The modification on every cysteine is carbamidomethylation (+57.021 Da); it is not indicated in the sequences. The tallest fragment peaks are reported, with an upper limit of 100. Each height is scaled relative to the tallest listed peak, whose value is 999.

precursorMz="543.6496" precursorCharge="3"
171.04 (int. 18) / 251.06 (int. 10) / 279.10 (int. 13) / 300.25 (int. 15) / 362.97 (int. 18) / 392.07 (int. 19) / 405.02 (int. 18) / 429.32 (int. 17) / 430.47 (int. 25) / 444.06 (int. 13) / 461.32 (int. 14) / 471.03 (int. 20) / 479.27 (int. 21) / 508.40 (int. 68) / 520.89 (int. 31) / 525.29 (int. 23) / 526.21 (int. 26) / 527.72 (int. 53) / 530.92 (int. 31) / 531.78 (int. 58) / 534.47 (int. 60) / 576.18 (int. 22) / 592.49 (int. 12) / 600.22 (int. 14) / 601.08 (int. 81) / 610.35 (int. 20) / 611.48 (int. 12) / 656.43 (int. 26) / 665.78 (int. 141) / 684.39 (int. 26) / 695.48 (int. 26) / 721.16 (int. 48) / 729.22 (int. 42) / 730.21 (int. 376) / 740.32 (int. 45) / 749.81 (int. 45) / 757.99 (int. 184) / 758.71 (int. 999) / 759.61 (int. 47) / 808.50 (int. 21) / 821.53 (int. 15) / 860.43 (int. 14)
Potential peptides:
1. IGEEFLTDLSQLK(+4.03)K(+4.03) - 99%
Modified residues: a SILAC label on K13 and a SILAC label on K14 | Calculated monoisotopic mass: 1627.9273 Da | Precursor mass error: -0.2 ppm | Matched intensity: 60% | Bond coverage: 6 of 13 | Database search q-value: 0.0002 | From protein: Glycogen phosphorylase, brain form (PYGB, P11216) | Organism: Homo sapiens | Observed mass: 1627.927 Da | Order taken from the database: T7-K14
Interpreted peaks:
  471.03 y8++
  576.18 b5+
  601.08 y10++
  656.43 y11-H2O++
  665.78 y11++
  730.21 y12++
  758.71 y13++

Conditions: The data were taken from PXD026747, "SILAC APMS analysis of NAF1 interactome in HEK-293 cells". Origin (species): Homo sapiens. The sample: strain: Flp-In T-REx 293; material: cells; time: 3 h induction. Cleavage enzyme: trypsin. The instrument used was LTQ Orbitrap Elite. The fragment scans are low resolution (about ±0.5 m/z).